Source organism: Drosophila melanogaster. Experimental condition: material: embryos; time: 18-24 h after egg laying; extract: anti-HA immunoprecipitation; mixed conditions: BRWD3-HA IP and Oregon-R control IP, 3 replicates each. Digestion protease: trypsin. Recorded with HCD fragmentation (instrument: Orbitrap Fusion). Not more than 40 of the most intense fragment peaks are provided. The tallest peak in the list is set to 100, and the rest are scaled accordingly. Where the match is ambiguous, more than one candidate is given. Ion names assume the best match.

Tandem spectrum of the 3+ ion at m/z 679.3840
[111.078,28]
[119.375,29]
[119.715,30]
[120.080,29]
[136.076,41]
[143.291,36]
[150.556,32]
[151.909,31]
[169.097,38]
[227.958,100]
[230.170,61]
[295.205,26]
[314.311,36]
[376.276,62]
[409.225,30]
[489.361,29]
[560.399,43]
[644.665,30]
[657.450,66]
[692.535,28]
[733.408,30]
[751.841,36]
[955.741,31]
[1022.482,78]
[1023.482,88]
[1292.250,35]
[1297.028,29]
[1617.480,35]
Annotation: 1023.48 b7 M+1, 1022.48 b7, 657.45 y4, 376.28 y1, 230.17 whole tag, 560.40 y3, 733.41 b5, 120.08 F immonium, 489.36 y2
Best candidate: [TMT6plex]-FGLEGC[Carbamidomethyl]EIMIPALK[TMT6plex]
Est. probability: 90%
Other contenders: nothing close
PTMs: a TMT 6/10/11-plex tag on the N-terminus, carbamidomethylation on C6 and a TMT 6/10/11-plex tag on K14 | Chemical formula: C87[13C]8H156N18[15N]2O24S2 | Calculated mass: 2035.1252 Da | Bonds covered: 6 of 13 | Protein's organism: Drosophila melanogaster | Neutral mass: 2035.130 Da